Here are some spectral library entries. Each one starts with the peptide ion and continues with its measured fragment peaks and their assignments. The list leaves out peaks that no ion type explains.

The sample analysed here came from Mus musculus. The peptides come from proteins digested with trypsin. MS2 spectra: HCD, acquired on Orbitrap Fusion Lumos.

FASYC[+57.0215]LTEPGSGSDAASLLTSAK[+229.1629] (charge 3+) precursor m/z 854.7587
120.081=9 = Imm-F
133.043=5 = Imm-C(cam)
136.076=4 = Imm-Y
191.118=5 = a2
219.113=9 = b2
230.170=19 = cleaved tag
246.127=5 = C[+57.0215]L-CO internal
274.122=4 = C[+57.0215]L internal
288.134=7 = b3-H2O
306.145=5 = b3
324.101=6 = YC[+57.0215] internal
376.276=47 = y1
411.134=7 = SYC[+57.0215] internal
447.313=51 = y2
501.194=28 = PGSGSD internal
534.345=67 = y3
617.382=5 = y4-H2O
635.393=100 = y4
730.466=8 = y5-H2O
748.477=48 = y5
825.366=8 = b7-H2O
843.376=4 = b7
861.561=9 = y6
930.581=7 = y7-H2O
948.592=13 = y7
954.403=10 = b8-H2O
972.414=7 = b8
1019.629=5 = y8
Est. probability: 99%

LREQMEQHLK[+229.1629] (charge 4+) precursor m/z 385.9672
223.155=9 = HL-CO internal
230.170=28 = cleaved tag
251.150=8 = HL internal
253.166=42 = b2-NH3
270.193=15 = b2
286.151=6 = RE internal
313.713=19 = y3²⁺
369.229=4 = y4-NH3²⁺
371.240=10 = a3
376.276=99 = y1
377.157=10 = EQH-H2O internal
395.168=5 = EQH internal
399.235=13 = b3
414.210=6 = REQ internal
489.360=100 = y2
499.299=13 = a4
527.294=16 = b4
626.419=20 = y3
Est. probability: 99%

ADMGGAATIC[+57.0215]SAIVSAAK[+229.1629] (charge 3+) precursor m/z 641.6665
133.043=5 = Imm-C(cam)
159.076=6 = a2
187.071=4 = b2
230.170=20 = cleaved tag
301.096=6 = C[+57.0215]SA-H2O internal
319.107=6 = C[+57.0215]SA internal
376.276=60 = y1
432.155=5 = b5
432.191=4 = IC[+57.0215]SA internal
447.313=79 = y2
503.192=8 = b6
518.350=45 = y3
574.229=7 = b7
587.372=5 = y4-H2O
605.382=100 = y4
657.266=14 = b8-H2O
675.276=10 = b8
704.450=50 = y5
770.349=12 = b9-H2O
788.362=4 = b9
817.533=8 = y6
888.570=3 = y7
975.602=3 = y8
1017.412=6 = b11-H2O
1088.448=6 = b12-H2O
1135.635=4 = y9
Est. probability: 99%

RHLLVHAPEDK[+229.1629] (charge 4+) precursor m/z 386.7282
181.108=7 = HA-CO internal
199.108=15 = PE-CO internal
209.103=8 = HA internal
209.139=6 = VH-CO internal
227.103=7 = PE internal
230.170=54 = cleaved tag
237.134=9 = VH internal
260.671=6 = b4²⁺
266.172=6 = a2
277.141=8 = b2-NH3
294.167=28 = b2
350.219=7 = LVH internal
376.276=100 = y1
379.256=8 = a3
407.251=21 = b3
491.302=39 = y2
492.340=17 = a4
520.335=44 = b4
591.408=63 = a5
602.334=18 = y3-H2O
619.403=86 = b5
620.345=36 = y3
717.397=16 = y4
Est. probability: 99%

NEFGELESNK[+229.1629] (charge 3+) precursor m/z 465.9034
120.081=44 = Imm-F
187.071=18 = GE internal
205.097=15 = FG internal
215.139=7 = EL-CO internal
216.098=24 = a2
226.082=15 = b2-H2O
230.170=85 = cleaved tag
243.134=10 = EL internal
244.093=33 = b2
334.140=20 = EFG internal
374.135=6 = b3-NH3
376.276=100 = y1
391.161=16 = b3
473.292=24 = y2-NH3
490.319=40 = y2
560.324=6 = y3-NH3
577.351=60 = y3
688.383=15 = y4-H2O
706.393=10 = y4
Est. probability: 99%

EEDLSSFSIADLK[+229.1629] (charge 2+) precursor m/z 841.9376
120.081=8 = Imm-F
201.123=16 = LS internal
229.118=6 = DL internal
230.170=26 = cleaved tag
231.098=8 = a2
241.082=33 = b2-H2O
245.077=7 = ED internal
259.093=7 = b2
298.140=6 = DLS-H2O internal
304.129=8 = SSF-H2O internal
316.151=5 = DLS internal
322.140=5 = SSF internal
356.109=46 = b3-H2O
374.120=22 = b3
376.276=50 = y1
409.172=5 = SSFS internal
469.193=6 = b4-H2O
489.360=100 = y2
556.225=10 = b5-H2O
604.387=46 = y3
675.424=91 = y4
788.508=35 = y5
857.529=4 = y6-H2O
875.540=69 = y6
1022.608=33 = y7
1091.630=4 = y8-H2O
1109.640=33 = y8
1178.661=5 = y9-H2O
1196.672=32 = y9
Est. probability: 99%